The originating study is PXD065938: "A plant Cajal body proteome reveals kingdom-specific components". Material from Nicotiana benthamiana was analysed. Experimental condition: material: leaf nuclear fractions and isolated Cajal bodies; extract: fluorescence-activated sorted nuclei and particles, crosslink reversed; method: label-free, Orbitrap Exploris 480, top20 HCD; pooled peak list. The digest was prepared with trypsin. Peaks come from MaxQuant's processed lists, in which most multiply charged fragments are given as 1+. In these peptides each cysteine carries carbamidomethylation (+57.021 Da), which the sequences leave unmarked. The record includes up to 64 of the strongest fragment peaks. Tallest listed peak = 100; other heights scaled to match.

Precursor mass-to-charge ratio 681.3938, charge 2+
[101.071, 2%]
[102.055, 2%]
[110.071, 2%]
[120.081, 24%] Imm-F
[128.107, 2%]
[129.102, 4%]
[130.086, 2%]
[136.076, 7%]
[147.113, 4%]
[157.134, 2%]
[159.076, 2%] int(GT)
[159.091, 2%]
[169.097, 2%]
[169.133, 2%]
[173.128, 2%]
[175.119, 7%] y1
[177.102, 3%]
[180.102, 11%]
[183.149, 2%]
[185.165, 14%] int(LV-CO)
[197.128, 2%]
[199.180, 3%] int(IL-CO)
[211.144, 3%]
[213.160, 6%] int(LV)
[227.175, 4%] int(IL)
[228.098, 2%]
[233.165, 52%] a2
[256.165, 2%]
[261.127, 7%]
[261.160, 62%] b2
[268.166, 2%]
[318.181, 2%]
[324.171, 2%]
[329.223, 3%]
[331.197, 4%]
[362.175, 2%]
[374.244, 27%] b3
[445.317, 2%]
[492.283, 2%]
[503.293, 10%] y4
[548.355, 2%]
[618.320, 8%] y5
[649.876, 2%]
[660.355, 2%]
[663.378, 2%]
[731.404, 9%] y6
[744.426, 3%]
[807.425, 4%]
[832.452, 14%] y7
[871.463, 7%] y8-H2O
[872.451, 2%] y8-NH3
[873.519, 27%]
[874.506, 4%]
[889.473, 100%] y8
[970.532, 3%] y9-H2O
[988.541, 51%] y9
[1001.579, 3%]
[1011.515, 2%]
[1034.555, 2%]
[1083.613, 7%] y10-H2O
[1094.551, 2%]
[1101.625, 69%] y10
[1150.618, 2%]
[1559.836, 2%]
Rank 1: FILVGTLDNTLR
Probability correct: 99%
Alternatives: none
Modified residues: none | Monoisotopic mass: 1360.7715 Da | Mass error: +1.2 ppm | Share of listed intensity explained: 77% | Bonds covered: 8 of 11 | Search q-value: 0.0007 | Measured neutral mass: 1360.773 Da | Residues whose order the peaks leave open: F1-I2, N9-L11